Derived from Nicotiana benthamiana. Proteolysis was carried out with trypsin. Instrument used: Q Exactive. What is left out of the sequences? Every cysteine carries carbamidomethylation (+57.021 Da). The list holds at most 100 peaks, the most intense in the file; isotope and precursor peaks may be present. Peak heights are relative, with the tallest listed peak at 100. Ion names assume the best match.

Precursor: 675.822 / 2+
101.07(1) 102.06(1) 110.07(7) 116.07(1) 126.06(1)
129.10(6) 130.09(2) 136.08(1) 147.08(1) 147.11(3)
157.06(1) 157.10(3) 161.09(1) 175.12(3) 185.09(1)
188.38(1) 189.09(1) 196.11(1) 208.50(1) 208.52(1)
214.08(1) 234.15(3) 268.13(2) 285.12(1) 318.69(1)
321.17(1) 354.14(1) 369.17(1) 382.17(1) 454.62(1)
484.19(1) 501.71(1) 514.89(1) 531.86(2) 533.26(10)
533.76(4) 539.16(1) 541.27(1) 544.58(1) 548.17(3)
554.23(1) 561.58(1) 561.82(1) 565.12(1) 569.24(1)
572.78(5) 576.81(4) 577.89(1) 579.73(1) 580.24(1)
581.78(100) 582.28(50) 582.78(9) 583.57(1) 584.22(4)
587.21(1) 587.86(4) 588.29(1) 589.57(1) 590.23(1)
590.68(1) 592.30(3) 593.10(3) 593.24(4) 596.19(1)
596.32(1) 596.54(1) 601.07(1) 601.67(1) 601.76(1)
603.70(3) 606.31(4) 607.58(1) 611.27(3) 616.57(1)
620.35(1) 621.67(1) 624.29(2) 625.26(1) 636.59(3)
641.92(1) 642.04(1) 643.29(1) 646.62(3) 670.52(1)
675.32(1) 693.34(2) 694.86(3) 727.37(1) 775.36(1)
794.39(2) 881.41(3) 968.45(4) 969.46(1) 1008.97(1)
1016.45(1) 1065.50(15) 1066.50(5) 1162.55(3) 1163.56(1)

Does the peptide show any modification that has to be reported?
No, there is none to report.

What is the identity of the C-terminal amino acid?
Lysine, i.e. K.

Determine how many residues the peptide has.
Number of residues: 14.

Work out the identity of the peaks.
129.10: y1-H2O
130.09: y1-NH3
147.11: y1
157.10: int. SP-CO
161.09: a2
185.09: int. SP
189.09: b2
234.15: y2
268.13: b3-H2O
321.17: y3
533.26: y11 2+
533.76: y11 2+ isotope
572.78: y12-H2O 2+
581.78: y12 2+
582.28: y12 2+ isotope
582.78: y12 2+ 2nd isotope
588.29: y6-H2O
606.31: y6
693.34: y7
794.39: y8
881.41: y9
968.45: y10
969.46: y10 isotope
1065.50: y11
1066.50: y11 isotope
1162.55: y12
1163.56: y12 isotope

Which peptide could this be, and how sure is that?
  TSPPSSTSPTSSSK: 0.99

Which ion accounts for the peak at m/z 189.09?
The ion b2 gives the peak at m/z 189.09; it corresponds to the first 2 residues (TS), charge 1+.

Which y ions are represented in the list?
y1, y2, y3, y6, y7, y8, y9, y10, y11 and y12.